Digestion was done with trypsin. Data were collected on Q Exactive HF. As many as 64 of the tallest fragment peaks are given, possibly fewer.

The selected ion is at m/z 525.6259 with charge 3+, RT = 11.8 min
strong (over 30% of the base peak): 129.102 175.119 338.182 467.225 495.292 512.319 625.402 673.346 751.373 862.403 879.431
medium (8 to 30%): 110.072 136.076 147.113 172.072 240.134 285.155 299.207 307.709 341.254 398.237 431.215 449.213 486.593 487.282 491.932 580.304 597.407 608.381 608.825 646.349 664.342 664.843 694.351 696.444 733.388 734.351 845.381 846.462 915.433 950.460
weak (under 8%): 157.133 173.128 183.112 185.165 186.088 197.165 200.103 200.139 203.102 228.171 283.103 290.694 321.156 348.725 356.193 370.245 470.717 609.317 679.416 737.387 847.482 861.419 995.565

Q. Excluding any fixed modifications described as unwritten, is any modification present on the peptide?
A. Nope.

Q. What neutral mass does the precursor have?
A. With 1.00728 as the proton mass, (m/z − 1.00728) × 3 = 1573.856 Da.

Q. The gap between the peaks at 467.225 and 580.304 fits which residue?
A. A difference of 113.079 is observed; it matches leucine or isoleucine (L/I), residue mass 113.084.

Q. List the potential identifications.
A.
* KVIGNIAQGNIEYR - 99%

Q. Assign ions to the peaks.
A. 136.076 -> immonium Y, 172.072 -> int(GN), 175.119 -> y1, 186.088 -> int(QG), 200.103 -> int(AQ), 228.171 -> b2, 285.155 -> int(IGN), 321.156 -> y2-17, 338.182 -> y2, 341.254 -> b3, 348.725 -> b7(2+), 356.193 -> int(GNIA), 398.237 -> int(IGNI), 431.215 -> y7-18(2+), 449.213 -> y3-18, 467.225 -> y3, 495.292 -> b5-17, 512.319 -> b5, 580.304 -> y4, 597.407 -> a6, 608.381 -> b6-17, 625.402 -> b6, 679.416 -> b7-17, 694.351 -> y5, 696.444 -> b7, 734.351 -> y6-17, 751.373 -> y6, 861.419 -> y7-18, 862.403 -> y7-17, 879.431 -> y7, 950.460 -> y8, 995.565 -> b10

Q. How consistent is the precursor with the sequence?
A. Since the calculated m/z is 525.6265, the error works out to -1.1 ppm.

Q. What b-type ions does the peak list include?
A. b2, b3, b5, b6, b7 and b10.

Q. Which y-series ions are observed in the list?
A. y1, y2, y3, y4, y5, y6, y7 and y8.